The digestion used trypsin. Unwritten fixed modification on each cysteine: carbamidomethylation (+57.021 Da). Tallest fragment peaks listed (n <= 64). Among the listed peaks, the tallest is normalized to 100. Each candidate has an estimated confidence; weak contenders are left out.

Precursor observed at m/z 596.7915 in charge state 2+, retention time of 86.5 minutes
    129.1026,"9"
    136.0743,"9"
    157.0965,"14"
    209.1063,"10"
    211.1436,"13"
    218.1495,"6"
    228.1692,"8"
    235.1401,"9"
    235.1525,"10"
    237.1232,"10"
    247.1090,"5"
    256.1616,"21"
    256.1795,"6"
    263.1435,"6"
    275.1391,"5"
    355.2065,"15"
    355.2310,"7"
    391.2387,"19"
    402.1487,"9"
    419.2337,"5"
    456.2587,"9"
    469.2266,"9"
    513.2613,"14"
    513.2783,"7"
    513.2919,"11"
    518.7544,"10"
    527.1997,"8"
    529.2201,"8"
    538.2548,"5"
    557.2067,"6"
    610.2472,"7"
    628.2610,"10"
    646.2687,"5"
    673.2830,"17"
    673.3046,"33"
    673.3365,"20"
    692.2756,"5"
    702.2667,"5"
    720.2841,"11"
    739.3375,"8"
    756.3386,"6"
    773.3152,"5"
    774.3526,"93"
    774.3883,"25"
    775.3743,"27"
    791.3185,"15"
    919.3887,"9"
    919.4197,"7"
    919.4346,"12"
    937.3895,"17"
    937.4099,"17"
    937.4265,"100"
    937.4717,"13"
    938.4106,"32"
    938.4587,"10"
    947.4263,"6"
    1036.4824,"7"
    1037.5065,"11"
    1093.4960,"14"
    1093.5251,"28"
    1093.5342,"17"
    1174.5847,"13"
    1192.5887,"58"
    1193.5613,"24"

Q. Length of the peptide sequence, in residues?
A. Its length is 11 residues.

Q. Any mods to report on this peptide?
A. None.

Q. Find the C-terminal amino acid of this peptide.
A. K, lysine.

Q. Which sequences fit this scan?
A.
1. VGVYTCGTHAK [confident]

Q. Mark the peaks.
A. a(2) at 129.1026 | Y immonium at 136.0743 | b(2) at 157.0965 | y(2) at 218.1495 | a(3) at 228.1692 | b(3) at 256.1616 | y(3) at 355.2065 | b(4) at 419.2337 | y(4) at 456.2587 | y(5) at 513.2783 | y(9) 2+ at 518.7544 | y(10)-H2O 2+ at 538.2548 | y(6) at 673.3046 | y(7)-H2O at 756.3386 | y(7) at 774.3526 | y(8)-H2O at 919.4197 | y(8) at 937.4265 | y(9) at 1036.4824 | y(10) at 1093.4960

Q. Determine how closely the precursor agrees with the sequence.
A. m/z (calc) = 596.7926; error = -1.8 ppm.